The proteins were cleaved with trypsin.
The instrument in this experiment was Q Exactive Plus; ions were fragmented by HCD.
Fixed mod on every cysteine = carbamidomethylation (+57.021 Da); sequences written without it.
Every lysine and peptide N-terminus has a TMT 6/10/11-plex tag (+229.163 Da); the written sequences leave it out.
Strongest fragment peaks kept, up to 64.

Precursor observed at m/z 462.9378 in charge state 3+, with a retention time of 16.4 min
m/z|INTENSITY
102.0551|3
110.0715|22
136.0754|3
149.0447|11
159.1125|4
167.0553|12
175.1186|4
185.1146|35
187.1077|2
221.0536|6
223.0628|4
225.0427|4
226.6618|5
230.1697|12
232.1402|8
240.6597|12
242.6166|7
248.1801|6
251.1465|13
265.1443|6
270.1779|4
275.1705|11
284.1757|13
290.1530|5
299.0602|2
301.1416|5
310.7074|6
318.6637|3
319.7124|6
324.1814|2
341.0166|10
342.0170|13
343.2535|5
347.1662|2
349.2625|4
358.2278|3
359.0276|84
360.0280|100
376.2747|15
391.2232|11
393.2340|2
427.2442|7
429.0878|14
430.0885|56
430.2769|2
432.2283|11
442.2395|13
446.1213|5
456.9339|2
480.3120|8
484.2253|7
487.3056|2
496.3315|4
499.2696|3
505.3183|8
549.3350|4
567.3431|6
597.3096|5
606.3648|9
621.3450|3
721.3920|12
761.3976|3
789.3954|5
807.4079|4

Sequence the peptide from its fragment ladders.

The precursor at m/z 462.9378, charge 3+, has a neutral mass of 1385.792 Da.

The y ions, taken from the C-terminus, build up from water plus a proton (19.018):
y1 376.2747: +357.2569 = K(+229.16)
y2 505.3183: +129.0436 = E
y3 606.3648: +101.0465 = T
y4 721.3920: +115.0272 = D
Step from the last y ion to MH+: 665.41 = unidentified residues

The b series goes from the N-terminus, and its starting value is a proton (1.007):
b1 343.2535: +342.2462 = L/I with the terminal +229.16
b2 480.3120: +137.0585 = H
b3 567.3431: +87.0311 = S

Across the two ladders, b 567.3431 to the complement of y 721.3920: 99.07 = V

With a calculated mass of 1385.792 Da, IHSVDTEK is the matched peptide. Note that the steps do not separate L from I.

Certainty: near certain
Identified fragments:
mz,ion
102.0551,imm E
110.0715,imm H
230.1697,tag ion
240.6597,b2++
275.1705,b3-H2O++
284.1757,b3++
343.2535,b1
376.2747,y1
391.2232,b5++
456.9339,prec-H2O+++
480.3120,b2
487.3056,y2-H2O
505.3183,y2
549.3350,b3-H2O
567.3431,b3
606.3648,y3
721.3920,y4